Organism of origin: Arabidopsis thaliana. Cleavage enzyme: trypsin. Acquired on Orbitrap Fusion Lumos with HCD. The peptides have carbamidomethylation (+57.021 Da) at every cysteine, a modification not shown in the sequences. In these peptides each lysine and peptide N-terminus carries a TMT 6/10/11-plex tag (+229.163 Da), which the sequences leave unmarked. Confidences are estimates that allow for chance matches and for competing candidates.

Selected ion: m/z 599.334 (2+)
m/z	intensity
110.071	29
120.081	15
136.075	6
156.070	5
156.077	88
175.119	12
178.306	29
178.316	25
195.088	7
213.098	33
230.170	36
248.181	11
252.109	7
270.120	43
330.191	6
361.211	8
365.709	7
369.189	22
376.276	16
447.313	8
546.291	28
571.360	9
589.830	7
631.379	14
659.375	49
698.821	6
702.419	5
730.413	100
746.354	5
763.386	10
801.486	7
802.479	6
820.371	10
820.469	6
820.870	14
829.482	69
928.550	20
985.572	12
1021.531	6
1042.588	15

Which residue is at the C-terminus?
The residue is histidine (H).

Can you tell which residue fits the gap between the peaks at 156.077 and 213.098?
The two peaks differ by 57.021; this matches glycine (G), residue mass 57.021.

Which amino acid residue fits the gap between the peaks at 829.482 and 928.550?
Difference 99.068, in line with valine (V) (residue mass 99.068).

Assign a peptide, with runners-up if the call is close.
MANLAVVGGH 99%

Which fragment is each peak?
156.077 is y1, 213.098 is y2, 270.120 is y3, 369.189 is y4, 361.211 is b1, 546.291 is b3, 659.375 is b4, 730.413 is b5, 829.482 is b6, 928.550 is b7, 985.572 is b8, 1042.588 is b9, 195.088 is y2-H2O, 252.109 is y3-H2O, 631.379 is a4, 702.419 is a5, 801.486 is a6, 110.071 is imm(H), 230.170 is intact tag